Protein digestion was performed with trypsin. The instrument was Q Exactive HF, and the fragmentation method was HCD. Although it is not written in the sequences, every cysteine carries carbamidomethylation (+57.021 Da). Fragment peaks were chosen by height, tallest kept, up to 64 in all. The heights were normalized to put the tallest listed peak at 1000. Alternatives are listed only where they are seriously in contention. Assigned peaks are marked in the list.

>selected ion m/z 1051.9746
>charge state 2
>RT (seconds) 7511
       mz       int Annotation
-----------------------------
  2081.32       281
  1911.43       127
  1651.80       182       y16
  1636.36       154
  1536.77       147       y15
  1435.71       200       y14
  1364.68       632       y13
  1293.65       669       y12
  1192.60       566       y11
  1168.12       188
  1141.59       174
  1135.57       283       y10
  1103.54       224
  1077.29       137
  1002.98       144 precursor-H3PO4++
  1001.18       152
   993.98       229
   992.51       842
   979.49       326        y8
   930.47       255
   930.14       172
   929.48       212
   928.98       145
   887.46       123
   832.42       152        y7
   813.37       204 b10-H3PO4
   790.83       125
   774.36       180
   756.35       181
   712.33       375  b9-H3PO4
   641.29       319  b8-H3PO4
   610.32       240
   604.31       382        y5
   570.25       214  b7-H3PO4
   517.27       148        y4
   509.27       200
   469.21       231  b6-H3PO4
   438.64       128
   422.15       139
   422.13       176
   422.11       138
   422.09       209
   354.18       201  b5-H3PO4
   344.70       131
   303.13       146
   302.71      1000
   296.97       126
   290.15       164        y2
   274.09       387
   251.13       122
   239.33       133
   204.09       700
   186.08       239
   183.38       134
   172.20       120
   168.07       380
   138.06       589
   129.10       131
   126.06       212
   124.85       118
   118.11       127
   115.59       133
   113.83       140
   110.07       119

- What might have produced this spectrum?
  GT(ph)GGVDTAATGGVFDISNLDR (confidence 0.99)